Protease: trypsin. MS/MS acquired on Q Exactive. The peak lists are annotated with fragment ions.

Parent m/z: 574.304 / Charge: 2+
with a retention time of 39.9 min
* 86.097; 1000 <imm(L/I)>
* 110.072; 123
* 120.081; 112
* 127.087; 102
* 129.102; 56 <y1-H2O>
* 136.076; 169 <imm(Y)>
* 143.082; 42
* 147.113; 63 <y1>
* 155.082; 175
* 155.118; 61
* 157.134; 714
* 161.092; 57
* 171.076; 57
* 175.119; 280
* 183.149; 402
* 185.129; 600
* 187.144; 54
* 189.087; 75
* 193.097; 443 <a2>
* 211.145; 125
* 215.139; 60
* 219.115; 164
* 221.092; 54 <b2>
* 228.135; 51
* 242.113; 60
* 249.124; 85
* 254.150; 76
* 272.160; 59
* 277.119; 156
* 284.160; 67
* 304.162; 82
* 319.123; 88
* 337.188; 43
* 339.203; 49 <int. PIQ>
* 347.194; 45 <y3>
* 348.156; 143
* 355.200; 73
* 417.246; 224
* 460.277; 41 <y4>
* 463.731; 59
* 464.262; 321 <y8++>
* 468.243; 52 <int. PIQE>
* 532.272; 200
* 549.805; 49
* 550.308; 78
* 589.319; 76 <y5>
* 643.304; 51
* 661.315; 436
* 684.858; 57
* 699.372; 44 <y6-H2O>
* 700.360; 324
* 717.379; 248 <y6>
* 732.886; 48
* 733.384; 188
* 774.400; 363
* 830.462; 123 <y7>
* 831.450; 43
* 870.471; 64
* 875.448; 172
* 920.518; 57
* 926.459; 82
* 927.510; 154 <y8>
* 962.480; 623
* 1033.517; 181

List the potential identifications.
GYPIQELAEK
Conf.: very high
Other contenders: none
Probable second peptide in the scan: LASTLEDLER [z=2] - y1 175.12, b2 185.13, b3 272.16, y2 304.16, y3 417.25, y4 532.27, y5 661.32, y6 774.40, y7 875.45, y8 962.48, y9 1033.52